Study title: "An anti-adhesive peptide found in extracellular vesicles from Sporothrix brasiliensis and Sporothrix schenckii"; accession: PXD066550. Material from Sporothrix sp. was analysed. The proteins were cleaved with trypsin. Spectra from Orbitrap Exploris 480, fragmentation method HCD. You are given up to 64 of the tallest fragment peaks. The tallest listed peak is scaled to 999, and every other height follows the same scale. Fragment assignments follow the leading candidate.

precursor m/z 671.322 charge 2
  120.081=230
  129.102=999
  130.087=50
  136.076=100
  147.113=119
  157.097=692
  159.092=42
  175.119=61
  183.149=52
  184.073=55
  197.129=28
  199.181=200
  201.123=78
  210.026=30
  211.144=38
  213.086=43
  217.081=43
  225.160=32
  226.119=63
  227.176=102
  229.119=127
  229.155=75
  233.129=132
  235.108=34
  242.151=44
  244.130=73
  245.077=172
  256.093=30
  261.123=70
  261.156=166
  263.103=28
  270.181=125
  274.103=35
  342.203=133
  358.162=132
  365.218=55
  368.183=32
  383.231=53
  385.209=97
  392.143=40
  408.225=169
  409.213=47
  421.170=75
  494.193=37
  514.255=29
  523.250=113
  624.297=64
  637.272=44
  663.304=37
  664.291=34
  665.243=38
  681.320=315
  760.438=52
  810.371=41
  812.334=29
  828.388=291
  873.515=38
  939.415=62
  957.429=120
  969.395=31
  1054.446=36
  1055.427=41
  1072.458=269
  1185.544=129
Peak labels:
y1 +K: 147.113
y2 +N: 261.156
y3 +F: 408.225
y4 +D: 523.250
y5 +T: 624.297
y6 +G: 681.320
y7 +F: 828.388
y8 +E: 957.429
y9 +D: 1072.458
y10 +L: 1185.544
b1 +[Carbamyl]-L: 157.097
b2 +L: 270.181
b3 +D: 385.209
b4 +E: 514.255
y1-NH3: 130.087
y2-NH3: 244.130
y6-H2O: 663.304
y6-NH3: 664.291
y7-H2O: 810.371
y8-H2O: 939.415
y9-H2O: 1054.446
y9-NH3: 1055.427
a1: 129.102
internal LD-CO: 201.123
internal TD: 217.081
internal LD: 229.119
internal DF-CO: 235.108
internal DE: 245.077
internal GTD-H2O: 256.093
internal DF: 263.103
internal GTD: 274.103
internal LDE: 358.162
internal DEF: 392.143
internal FGTD: 421.170
imm. F: 120.081
Top hit: [Carbamyl]-LLDEFGTDFNK
Estimated probability: 80%
Neutral mass: 1340.629 Da